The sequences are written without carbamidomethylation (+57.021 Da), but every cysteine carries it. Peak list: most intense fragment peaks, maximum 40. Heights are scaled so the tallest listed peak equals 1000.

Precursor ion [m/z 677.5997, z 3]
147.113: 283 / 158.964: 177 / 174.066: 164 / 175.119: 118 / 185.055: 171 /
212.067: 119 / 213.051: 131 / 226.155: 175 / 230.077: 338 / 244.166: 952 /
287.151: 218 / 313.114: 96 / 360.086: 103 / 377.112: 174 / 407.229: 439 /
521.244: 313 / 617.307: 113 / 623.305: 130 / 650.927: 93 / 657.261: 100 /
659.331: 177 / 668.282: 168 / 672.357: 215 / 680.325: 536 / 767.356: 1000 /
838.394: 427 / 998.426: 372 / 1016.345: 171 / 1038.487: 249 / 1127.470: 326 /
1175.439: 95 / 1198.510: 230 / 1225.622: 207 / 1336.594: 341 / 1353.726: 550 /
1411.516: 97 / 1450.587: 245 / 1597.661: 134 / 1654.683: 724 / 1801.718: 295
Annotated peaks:
  147.113 y1
  244.166 y2
  407.229 y3
  623.305 y5
  680.325 y6
  767.356 y7
  838.394 y8
  998.426 y9
  1127.470 y10
  1198.510 y11
  668.282 y12^2+
  1450.587 y13
  1597.661 y14
  1654.683 y15
  1801.718 y16
  230.077 b2
  377.112 b3
  226.155 y2-H2O
  212.067 b2-H2O
  213.051 b2-NH3
  313.114 b3-CH4SO
  360.086 b3-NH3
  1016.345 b9-NH3
Call: DNM[Oxidation]GFDHAECASGTDYPK [secure]
Mods: oxidation on M3
Elemental formula: C83H119N23O33S2
Calculated monoisotopic mass: 2029.7782 Da
Error: -0.5 ppm
Backbone bonds with an ion: 15 of 17
Source protein: NADH-quinone oxidoreductase subunit C (nuoC, A0A060HQG4)
Protein positions: 115-132
Protein's organism: Nitrososphaera viennensis
Precursor neutral mass: 2029.777 Da
Order not shown by the fragments: D1-N2, T14-D15

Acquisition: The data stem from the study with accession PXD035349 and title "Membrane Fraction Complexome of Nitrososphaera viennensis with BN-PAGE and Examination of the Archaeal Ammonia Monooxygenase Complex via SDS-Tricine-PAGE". Biological source: Nitrososphaera viennensis EN76. Experimental condition: strain: EN76; material: membrane fraction; medium: freshwater medium with ammonium chloride and pyruvate; setting: continuous bioreactor culture; extract: n-dodecyl-beta-D-maltoside solubilised membrane proteins, gel bands. Digestion enzyme: trypsin. Instrument | Q Exactive HF. Fragment peaks have been charge-reduced to 1+ wherever their charge could be determined.